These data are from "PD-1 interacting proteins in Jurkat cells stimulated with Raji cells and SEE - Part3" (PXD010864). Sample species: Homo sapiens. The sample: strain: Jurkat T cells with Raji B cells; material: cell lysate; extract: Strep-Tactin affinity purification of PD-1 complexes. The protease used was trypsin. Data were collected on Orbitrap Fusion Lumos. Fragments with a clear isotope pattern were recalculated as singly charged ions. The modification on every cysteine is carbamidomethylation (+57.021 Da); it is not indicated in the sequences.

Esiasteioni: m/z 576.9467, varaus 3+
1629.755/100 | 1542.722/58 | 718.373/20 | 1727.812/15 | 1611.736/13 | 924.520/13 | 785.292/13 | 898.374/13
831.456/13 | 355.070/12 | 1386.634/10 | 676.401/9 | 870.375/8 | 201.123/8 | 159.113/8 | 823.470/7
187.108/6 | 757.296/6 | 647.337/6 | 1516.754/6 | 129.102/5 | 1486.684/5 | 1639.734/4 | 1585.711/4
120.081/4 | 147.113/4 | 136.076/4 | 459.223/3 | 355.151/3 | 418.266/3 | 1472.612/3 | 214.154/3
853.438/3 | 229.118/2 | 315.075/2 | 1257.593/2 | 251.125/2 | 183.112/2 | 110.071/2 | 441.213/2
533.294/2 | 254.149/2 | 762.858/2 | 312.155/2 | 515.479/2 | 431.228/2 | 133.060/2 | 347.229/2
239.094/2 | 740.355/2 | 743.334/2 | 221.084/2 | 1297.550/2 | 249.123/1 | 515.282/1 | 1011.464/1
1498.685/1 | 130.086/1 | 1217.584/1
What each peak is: y1-H2O = 129.10, y1-NH3 = 130.09, y1 = 147.11, a2 = 159.11, b2 = 187.11, y4-NH3^2 = 201.12, y3 = 347.23, y4 = 418.27, y5-H2O = 515.28, y5 = 533.29, y6 = 647.34, y7 = 718.37, a7 = 757.30, y14-H2O^2 = 762.86, b7 = 785.29, y8 = 831.46, b8 = 898.37, b9 = 1011.46, y12 = 1386.63, y14 = 1542.72, y15-H2O = 1611.74, y15 = 1629.76
Ranked matches:
#1 VSGVECMIIANDATVK + a sodium ion in place of a proton (+21.982 Da) (site open) 0.90
Species: Homo sapiens